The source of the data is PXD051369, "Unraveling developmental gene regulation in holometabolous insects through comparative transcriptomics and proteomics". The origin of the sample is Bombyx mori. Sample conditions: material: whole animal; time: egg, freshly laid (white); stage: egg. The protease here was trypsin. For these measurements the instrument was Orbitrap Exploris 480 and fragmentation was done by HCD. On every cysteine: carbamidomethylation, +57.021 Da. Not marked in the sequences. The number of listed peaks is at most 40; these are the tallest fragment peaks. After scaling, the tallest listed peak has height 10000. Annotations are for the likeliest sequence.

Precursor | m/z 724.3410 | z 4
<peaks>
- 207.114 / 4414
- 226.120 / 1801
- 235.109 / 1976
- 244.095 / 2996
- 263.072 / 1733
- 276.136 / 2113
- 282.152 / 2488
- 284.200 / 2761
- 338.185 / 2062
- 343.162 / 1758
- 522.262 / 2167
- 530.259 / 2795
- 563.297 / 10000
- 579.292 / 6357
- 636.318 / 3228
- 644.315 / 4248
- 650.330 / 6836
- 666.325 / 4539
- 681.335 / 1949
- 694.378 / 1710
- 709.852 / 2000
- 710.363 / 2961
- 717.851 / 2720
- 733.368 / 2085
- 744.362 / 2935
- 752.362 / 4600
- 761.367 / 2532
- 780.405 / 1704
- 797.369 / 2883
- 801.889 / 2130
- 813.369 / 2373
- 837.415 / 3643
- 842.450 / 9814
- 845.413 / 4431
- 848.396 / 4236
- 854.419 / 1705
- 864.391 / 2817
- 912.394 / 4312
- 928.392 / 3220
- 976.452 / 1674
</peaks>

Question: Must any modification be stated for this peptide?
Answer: Yes, the following: oxidation on M4 and oxidation on M20.

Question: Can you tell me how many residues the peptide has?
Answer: The peptide is 25 residues long.

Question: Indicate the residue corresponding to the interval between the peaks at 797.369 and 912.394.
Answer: Gap 115.025: aspartate (D), residue mass 115.027.

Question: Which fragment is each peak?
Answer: y2 +YR = 338.185; y4 +PQ = 563.297; y4 2+ = 282.152; y5 +S = 650.330; y6 +M[Oxidation] = 797.369; y7 +D = 912.394; b3 +AIV = 284.200; b10 2+ = 530.259; b12 2+ +VE = 644.315; b13 2+ +F = 717.851; b14 2+ +S = 761.367; b16 2+ +VS = 854.419; y6-CH4SO = 733.368; y7-CH4SO = 848.396; y8-CH4SO = 976.452; b14-H2O 2+ = 752.362; b15-H2O 2+ = 801.889; b16-H2O 2+ = 845.413; internal-FS-CO = 207.114; internal-PQ = 226.120; internal-FS = 235.109; internal-QD = 244.095; internal-DM[Oxidation] = 263.072; internal-FQ = 276.136

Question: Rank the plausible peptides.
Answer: AIVM[Oxidation]AHAPDHVEFSVSFQDM[Oxidation]SPQYR [98%]